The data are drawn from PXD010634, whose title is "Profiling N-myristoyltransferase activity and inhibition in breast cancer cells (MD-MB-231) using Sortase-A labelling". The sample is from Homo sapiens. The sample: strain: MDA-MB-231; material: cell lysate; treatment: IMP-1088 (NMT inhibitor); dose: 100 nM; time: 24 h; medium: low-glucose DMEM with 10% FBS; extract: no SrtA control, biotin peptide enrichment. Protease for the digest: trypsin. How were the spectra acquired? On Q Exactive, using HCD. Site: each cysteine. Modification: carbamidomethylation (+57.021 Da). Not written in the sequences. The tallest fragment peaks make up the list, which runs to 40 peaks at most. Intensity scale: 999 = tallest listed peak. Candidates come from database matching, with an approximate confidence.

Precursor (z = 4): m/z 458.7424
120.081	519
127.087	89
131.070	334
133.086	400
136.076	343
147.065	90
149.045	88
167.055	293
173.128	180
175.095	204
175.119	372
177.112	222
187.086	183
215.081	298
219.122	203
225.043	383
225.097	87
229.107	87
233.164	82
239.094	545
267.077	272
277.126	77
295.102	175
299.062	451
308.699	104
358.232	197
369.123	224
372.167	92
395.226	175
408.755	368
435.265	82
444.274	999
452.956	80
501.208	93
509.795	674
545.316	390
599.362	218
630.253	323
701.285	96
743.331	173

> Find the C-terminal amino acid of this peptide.
The residue is arginine (R).

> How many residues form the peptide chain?
Number of residues: 16.

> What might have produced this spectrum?
FSHEEIAMATVTALRR 99%

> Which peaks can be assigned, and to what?
* 175.12 = y1
* 308.70 = y5^2+
* 358.23 = y6^2+
* 408.76 = y7^2+
* 444.27 = y8^2+
* 509.80 = y9^2+
* 545.32 = y10^2+
* 372.17 = b3
* 501.21 = b4
* 630.25 = b5
* 743.33 = b6
* 599.36 = y5-NH3
* 435.27 = y8-H2O^2+
* 225.10 = internal-SH
* 120.08 = Imm-F